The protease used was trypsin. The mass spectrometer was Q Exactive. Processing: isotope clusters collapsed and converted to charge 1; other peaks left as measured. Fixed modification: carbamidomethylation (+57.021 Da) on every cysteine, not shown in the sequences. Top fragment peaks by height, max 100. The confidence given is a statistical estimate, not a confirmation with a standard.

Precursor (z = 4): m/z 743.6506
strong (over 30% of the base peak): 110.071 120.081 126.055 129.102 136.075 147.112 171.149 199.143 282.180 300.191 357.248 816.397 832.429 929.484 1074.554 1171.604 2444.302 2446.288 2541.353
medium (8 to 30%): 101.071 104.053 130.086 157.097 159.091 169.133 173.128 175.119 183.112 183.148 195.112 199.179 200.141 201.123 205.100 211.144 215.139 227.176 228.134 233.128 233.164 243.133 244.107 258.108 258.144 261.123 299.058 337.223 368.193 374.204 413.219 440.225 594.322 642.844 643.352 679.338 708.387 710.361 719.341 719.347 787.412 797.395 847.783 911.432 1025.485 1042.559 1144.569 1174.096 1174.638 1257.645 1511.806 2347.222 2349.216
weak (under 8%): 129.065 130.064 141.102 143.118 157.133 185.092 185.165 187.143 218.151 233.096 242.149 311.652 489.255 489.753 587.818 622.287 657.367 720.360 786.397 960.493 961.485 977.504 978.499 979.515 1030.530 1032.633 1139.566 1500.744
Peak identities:
- 147.112: y1 +K
- 357.248: y3 +PI
- 657.367: y5 +HY
- 786.397: y6 +E
- 1030.530: y8 +ML
- 1144.569: y9 +N
- 1257.645: y10 +L
- 2347.222: y21
- 2444.302: y22 +P
- 2541.353: y23 +P
- 847.783: y23^3
- 199.143: b2 +VV
- 300.191: b3 +T
- 129.102: y1-18
- 130.086: y1-17
- 282.180: b3-18
- 413.219: b4-18
- 171.149: a2
- 374.204: int(YPI)
- 104.053: immonium M
- 110.071: immonium H
- 136.075: immonium Y
ID: VVTMPPPSSGGVHLIEILNMLEHYPIK (90%)
Modified residues: none
Chemical formula: C136H219N33O37S2
Precursor error: +0.7 ppm
Cleavages seen: 12 of 26
Order not fixed by the main ion series: P7-I17, M20-L21, H23-Y24, P25-I26